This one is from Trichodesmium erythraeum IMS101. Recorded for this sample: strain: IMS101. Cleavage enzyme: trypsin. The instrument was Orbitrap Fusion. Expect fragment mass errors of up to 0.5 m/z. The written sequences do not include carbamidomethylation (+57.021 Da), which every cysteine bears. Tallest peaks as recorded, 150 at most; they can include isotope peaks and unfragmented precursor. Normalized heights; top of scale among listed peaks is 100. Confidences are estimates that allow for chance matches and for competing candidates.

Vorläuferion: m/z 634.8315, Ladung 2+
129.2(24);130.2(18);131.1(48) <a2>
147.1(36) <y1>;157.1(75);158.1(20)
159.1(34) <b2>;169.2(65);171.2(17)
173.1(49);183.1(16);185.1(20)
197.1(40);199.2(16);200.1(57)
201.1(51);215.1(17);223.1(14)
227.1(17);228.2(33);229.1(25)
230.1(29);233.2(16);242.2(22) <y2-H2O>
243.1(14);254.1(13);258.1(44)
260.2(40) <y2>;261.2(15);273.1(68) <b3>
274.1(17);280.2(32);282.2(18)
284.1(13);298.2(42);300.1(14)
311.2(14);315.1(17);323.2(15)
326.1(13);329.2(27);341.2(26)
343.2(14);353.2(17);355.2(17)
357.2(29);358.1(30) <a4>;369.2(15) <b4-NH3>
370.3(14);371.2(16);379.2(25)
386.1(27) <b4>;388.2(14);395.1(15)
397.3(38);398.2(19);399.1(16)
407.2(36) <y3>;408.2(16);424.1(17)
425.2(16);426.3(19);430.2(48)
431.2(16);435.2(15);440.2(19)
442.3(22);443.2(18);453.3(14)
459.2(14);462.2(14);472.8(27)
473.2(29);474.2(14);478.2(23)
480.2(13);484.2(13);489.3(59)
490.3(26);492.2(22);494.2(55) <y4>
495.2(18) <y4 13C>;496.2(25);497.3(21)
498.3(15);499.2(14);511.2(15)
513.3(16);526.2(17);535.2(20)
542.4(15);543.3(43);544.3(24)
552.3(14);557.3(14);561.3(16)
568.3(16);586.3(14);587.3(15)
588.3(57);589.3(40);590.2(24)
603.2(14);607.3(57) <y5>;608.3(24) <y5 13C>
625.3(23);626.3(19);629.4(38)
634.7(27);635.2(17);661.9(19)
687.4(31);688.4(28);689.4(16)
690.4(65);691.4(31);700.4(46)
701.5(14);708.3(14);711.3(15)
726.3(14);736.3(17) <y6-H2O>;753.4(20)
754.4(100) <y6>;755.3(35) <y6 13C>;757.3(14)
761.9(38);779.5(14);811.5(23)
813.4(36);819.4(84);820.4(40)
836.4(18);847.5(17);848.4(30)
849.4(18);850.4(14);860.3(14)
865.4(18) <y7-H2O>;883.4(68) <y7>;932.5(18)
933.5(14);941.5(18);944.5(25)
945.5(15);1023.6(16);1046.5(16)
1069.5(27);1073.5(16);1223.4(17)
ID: SANLEFISM[Oxidation]LK (99%)
Modifications: oxidation on M9; Molecular formula: C56H93N13O18S; Bond coverage: 9 of 10; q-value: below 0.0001; Taxon: Trichodesmium erythraeum; Residues the ladder does not order: S1-A2